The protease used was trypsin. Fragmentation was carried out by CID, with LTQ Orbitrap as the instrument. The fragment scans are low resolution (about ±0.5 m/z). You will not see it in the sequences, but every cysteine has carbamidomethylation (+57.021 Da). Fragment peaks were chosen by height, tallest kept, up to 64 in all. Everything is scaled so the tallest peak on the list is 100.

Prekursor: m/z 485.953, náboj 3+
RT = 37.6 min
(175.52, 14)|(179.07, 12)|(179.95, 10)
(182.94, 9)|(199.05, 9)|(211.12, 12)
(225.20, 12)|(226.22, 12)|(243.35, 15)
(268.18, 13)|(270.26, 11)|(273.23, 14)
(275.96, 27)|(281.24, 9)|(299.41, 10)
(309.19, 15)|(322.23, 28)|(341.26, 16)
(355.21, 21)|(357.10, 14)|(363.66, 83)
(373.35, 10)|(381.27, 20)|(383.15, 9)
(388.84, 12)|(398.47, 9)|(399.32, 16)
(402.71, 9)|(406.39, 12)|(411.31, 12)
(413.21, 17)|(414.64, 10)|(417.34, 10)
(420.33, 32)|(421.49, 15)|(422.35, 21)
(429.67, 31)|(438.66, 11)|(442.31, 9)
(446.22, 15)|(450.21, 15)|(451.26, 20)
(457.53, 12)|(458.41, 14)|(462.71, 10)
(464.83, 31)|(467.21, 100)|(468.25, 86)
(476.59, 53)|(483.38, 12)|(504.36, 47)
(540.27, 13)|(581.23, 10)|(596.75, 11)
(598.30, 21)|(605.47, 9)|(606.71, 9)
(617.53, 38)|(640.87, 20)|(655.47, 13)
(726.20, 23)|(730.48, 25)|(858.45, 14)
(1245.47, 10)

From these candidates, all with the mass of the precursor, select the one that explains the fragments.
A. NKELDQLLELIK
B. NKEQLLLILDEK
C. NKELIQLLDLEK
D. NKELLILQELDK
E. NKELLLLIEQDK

The peptide is NKELIQLLDLEK (C).

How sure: very strong, 99%
Fragment annotation:
m/z 225.20: b2-H2O
m/z 243.35: b4^2+ or b2
m/z 309.19: y5^2+
m/z 363.66: b6^2+
m/z 411.31: b7-H2O^2+
m/z 420.33: b7^2+
m/z 429.67: y7^2+
m/z 467.21: b4-H2O
m/z 476.59: b8^2+
m/z 504.36: y4
m/z 598.30: b5
m/z 617.53: y5
m/z 655.47: b11^2+
m/z 730.48: y6
m/z 858.45: y7